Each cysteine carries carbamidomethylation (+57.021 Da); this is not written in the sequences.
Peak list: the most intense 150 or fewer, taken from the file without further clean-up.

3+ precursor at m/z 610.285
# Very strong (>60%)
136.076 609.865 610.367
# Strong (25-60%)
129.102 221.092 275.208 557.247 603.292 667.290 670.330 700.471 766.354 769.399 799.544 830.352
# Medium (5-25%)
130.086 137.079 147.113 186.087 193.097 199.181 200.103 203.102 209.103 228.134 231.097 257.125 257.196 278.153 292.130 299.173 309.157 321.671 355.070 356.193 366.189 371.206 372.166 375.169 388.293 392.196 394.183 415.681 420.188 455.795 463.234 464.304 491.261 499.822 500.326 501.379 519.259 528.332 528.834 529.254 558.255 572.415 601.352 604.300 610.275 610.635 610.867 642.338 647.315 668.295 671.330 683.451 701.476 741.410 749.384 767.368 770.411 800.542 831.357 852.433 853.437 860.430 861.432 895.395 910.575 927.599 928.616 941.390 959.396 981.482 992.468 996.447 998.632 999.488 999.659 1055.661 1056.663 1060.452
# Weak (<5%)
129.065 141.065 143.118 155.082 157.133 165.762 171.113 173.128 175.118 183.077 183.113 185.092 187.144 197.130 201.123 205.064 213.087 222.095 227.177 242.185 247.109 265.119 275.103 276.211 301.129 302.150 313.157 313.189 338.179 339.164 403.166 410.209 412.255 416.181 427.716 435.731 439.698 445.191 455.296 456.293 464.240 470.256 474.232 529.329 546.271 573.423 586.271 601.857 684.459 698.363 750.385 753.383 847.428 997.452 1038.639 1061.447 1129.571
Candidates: {"ANAHYIVTEYGM(ox)ANMK": 0.99}
PTMs: oxidation on M12
Calculated mass: 1827.8284 Da
Bond coverage: 13 of 15
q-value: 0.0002
Observed mass: 1827.833 Da
Residues whose order the peaks leave open: A1-N2, G11-M12
Fragment assignments: 129.102 (y(1)-H2O); 130.086 (y(1)-NH3); 136.076 (imm. Y); 137.079 (imm. Y 13C); 147.113 (y(1)); 186.087 (b(2)); 257.125 (b(3)); 278.153 (y(2)); 366.189 (a(4)); 372.166 (internal AHY); 375.169 (y(3)-NH3); 392.196 (y(3)); 394.183 (b(4)); 415.681 (y(7)(2+)); 416.181 (y(7)(2+) 13C); 435.731 (b(8)(2+)); 463.234 (y(4)); 464.240 (y(4) 13C); 529.254 (a(5)); 546.271 (y(5)-CH4SO); 557.247 (b(5)); 558.255 (b(5) 13C); 603.292 (y(6)-CH4SO); 604.300 (y(6)-CH4SO 13C); 642.338 (a(6)); 667.290 (y(6)); 668.295 (y(6) 13C); 670.330 (b(6)); 671.330 (b(6) 13C); 766.354 (y(7)-CH4SO); 769.399 (b(7)); 830.352 (y(7)); 831.357 (y(7) 13C); 852.433 (b(8)-H2O); 853.437 (b(8)-H2O 13C); 895.395 (y(8)-CH4SO); 941.390 (y(8)-H2O); 959.396 (y(8)); 981.482 (b(9)-H2O); 996.447 (y(9)-CH4SO); 997.452 (y(9)-CH4SO 13C); 999.488 (b(9)); 1060.452 (y(9)); 1061.447 (y(9) 13C)

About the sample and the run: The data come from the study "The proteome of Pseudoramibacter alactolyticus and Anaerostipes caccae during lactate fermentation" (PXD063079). The study covers Anaerostipes caccae and Pseudoramibacter alactolyticus. Digestion of the proteins employed trypsin. Note that the data were acquired on Q Exactive with HCD fragmentation.